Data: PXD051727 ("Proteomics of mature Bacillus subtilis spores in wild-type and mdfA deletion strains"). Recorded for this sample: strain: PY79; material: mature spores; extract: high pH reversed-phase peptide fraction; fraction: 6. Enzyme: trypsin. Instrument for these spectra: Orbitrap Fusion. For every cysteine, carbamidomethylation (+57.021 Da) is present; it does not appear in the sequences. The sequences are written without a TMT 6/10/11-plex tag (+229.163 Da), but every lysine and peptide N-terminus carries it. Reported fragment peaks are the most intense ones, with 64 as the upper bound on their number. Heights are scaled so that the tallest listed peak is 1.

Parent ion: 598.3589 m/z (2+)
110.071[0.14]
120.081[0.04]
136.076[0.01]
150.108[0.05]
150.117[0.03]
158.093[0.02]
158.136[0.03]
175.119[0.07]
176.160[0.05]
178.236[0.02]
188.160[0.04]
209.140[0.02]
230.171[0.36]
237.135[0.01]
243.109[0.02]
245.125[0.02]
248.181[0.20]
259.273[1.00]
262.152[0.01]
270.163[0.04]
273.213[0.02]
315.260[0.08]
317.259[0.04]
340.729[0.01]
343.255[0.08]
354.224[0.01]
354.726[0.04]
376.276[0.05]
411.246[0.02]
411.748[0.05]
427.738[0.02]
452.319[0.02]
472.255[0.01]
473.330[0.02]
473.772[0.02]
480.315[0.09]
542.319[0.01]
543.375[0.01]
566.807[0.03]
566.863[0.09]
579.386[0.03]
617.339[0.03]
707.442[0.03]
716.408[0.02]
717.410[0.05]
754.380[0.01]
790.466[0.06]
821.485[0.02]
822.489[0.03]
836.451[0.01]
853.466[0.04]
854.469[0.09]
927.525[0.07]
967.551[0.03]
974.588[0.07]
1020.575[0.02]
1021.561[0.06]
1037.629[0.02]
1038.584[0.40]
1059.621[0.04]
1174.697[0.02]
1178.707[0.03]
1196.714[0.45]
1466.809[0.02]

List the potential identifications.
LHVQNISR
Probability: 0.99

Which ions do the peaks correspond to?
* 175.119 = y1 +R
* 262.152 = y2 +S
* 617.339 = y5 +QNI
* 716.408 = y6 +V
* 853.466 = y7 +H
* 343.255 = b1 +L
* 480.315 = b2 +H
* 579.386 = b3 +V
* 707.442 = b4 +Q
* 354.224 = b4^2
* 821.485 = b5 +N
* 411.246 = b5^2
* 158.093 = y1-17
* 245.125 = y2-17
* 472.255 = y4-17
* 315.260 = a1
* 452.319 = a2
* 110.071 = Imm-H
* 230.171 = cleaved tag